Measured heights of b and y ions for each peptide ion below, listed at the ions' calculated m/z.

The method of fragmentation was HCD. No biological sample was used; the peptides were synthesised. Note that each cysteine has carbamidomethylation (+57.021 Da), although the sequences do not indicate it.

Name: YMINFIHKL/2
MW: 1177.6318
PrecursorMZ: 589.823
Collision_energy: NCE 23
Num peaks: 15
132.102 30 y1+
260.197 300 y2+
295.111 729 b2+
397.256 220 y3+
408.195 130 b3+
442.771 390 y7++
508.292 250 y8++
524.276 350 b8++
657.408 130 y5+
669.307 80 b5+
771.451 589 y6+
884.535 999 y7+
919.449 210 b7+
1015.576 130 y8+
1047.544 40 b8+

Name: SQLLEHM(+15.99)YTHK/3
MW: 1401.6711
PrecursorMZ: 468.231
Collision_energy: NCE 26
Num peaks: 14
147.113 40 y1+
216.098 430 b2+
284.172 20 y2+
329.182 50 b3+
385.219 20 y3+
416.692 90 y6++
481.213 90 y7++
537.755 300 y8++
548.283 30 y4+
594.298 999 y9++
658.327 20 y10++
695.318 40 y5+
832.377 30 y6+
961.420 30 y7+

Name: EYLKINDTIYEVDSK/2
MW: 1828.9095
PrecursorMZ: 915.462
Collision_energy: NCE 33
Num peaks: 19
147.113 178 y1+
234.145 577 y2+
293.113 999 b2+
349.172 355 y3+
406.197 155 b3+
448.240 266 y4+
534.292 44 b4+
577.283 289 y5+
647.376 333 b5+
712.867 133 y12++
740.346 400 y6+
769.409 155 y13++
853.430 44 y7+
954.478 67 y8+
1069.505 200 y9+
1090.578 67 b9+
1183.548 422 y10+
1296.632 333 y11+
1424.727 155 y12+

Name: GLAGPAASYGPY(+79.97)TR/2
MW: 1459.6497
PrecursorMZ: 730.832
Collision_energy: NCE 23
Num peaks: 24
171.113 110 b2+
175.119 30 y1+
242.150 70 b3+
276.167 20 y2+
299.171 160 b4+
396.224 30 b5+
467.261 170 b6+
538.298 310 b7+
581.750 929 y10++
610.261 999 y11++
616.249 210 y4+
625.330 110 b8+
645.779 749 y12++
673.271 689 y5+
702.321 40 y13++
788.394 130 b9+
836.334 370 y6+
845.415 70 b10+
923.366 789 y7+
994.403 340 y8+
1065.440 70 y9+
1162.493 310 y10+
1219.514 140 y11+
1290.551 60 y12+

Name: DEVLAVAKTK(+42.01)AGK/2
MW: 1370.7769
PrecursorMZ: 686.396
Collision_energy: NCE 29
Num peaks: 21
147.113 110 y1+
204.134 110 y2+
245.077 849 b2+
275.171 150 y3+
344.145 959 b3+
422.766 40 y8++
457.229 360 b4+
458.285 220 y9++
514.827 569 y10++
528.266 350 b5+
546.325 190 y5+
564.361 370 y11++
627.335 110 b6+
628.882 120 y12++
674.420 280 y6+
698.372 30 b7+
745.457 819 y7+
844.525 659 y8+
915.562 999 y9+
1028.646 539 y10+
1127.715 40 y11+

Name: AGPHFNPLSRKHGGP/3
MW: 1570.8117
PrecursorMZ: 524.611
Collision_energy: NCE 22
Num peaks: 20
116.071 392 y1+
129.066 71 b2+
173.092 143 y2+
226.119 71 b3+
230.114 178 y3+
361.174 143 b7++
363.178 321 b4+
367.172 464 y4+
474.772 214 y9++
531.794 321 y10++
539.283 107 b10++
603.331 999 b11++
605.328 963 y11++
624.289 143 b6+
671.860 250 b12++
673.857 571 y12++
700.371 214 b13++
722.384 214 y13++
728.881 428 b14++
738.401 250 y7+

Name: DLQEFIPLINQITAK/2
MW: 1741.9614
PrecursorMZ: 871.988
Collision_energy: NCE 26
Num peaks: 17
218.150 10 y2+
229.118 50 b2+
319.198 40 y3+
357.177 100 b3+
432.282 10 y4+
486.219 200 b4+
499.306 20 y9++
560.340 10 y5+
633.288 270 b5+
674.383 70 y6+
746.372 130 b6+
787.467 30 y7+
900.551 20 y8+
997.604 999 y9+
1110.688 160 y10+
1257.757 90 y11+
1386.799 60 y12+

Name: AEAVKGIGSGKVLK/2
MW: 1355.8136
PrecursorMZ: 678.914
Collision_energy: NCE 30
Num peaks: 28
147.113 200 y1+
201.087 310 b2+
260.197 240 y2+
272.124 909 b3+
359.265 130 y3+
371.193 340 b4+
493.821 370 y10++
499.287 60 b5+
499.785 40 b11++
543.356 180 y11++
544.382 30 y5+
549.319 190 b12++
556.309 140 b6+
578.874 410 y12++
605.861 180 b13++
631.414 60 y6+
643.396 80 y13++
669.393 200 b7+
688.435 340 y7+
801.519 120 y8+
813.446 40 b9+
858.541 999 y9+
986.636 490 y10+
998.563 90 b11+
1085.704 60 y11+
1097.631 120 b12+
1156.741 70 y12+
1210.715 80 b13+

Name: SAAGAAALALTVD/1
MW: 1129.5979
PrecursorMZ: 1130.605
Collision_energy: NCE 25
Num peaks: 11
358.172 50 b5+
429.209 130 b6+
447.245 20 y4+
500.246 390 b7+
613.330 629 b8+
631.366 50 y6+
684.367 999 b9+
702.403 30 y7+
797.452 470 b10+
898.499 240 b11+
997.568 40 b12+

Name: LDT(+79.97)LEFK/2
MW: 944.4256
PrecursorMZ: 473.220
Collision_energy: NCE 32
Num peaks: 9
147.113 270 y1+
229.118 310 b2+
268.658 20 y4++
294.181 999 y2+
410.132 140 b3+
423.224 280 y3+
536.308 380 y4+
652.259 20 b5+
832.349 240 y6+